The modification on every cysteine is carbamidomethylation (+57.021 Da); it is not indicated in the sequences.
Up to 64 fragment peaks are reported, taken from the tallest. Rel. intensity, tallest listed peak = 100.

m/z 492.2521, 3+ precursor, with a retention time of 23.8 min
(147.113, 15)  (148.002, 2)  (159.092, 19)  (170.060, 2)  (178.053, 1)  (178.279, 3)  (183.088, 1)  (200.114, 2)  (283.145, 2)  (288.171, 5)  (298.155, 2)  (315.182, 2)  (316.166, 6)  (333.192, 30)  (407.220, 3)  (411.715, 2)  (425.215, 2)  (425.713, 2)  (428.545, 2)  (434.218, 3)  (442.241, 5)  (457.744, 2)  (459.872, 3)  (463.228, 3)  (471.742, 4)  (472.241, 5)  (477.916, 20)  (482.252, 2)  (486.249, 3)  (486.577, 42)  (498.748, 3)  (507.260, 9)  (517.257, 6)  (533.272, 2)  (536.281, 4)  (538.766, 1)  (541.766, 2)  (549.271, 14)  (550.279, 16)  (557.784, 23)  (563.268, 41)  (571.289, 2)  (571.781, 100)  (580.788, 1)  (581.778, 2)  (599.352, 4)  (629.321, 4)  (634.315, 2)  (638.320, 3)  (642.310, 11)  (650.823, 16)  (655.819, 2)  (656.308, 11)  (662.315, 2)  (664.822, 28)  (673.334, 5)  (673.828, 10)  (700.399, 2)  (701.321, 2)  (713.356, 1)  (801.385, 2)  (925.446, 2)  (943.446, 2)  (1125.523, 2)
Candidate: (+43.01)-RLESQREAEWK (0.85)
Modified residues: carbamylation on the N-terminus; Molecular formula: C62H99N21O21; Monoisotopic mass: 1473.7324 Da; Error: +1.4 ppm; Observed mass: 1473.734 Da; Residues whose order the peaks leave open: S4-R6
Peaks accounted for: 571.78 = b(9)++ | 486.58 = parent-NH3+++ | 563.27 = b(9)-NH3++ | 333.19 = y(2) | 664.82 = b(10)++ | 159.09 = imm. W | 147.11 = y(1) | 656.31 = b(10)-NH3++ | 507.26 = b(8)++ | 316.17 = y(2)-NH3 | 517.26 = y(8)++ | 442.24 = b(3) | 629.32 = y(10)-H2O++ | 471.74 = b(7)++ | 638.32 = y(10)++ | 498.75 = b(8)-NH3++ | 486.25 = parent-H2O+++ | 463.23 = b(7)-NH3++ | 407.22 = b(6)++ | 200.11 = b(1) | 581.78 = y(9)++ | 662.32 = y(5) | 425.22 = b(3)-NH3 | 925.45 = b(7)-NH3 | 1125.52 = b(9)-NH3 | 533.27 = y(4) | 315.18 = y(2)-H2O | 655.82 = b(10)-H2O++ | 801.39 = y(6)-NH3

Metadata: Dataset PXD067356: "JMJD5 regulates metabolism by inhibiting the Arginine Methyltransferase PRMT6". The study covers Homo sapiens and Mus musculus. Sample conditions: genotype: JMJD5 catalytically dead mutant. Proteins were proteolysed with trypsin. Precursors were fragmented using HCD; instrument: Orbitrap Fusion Lumos.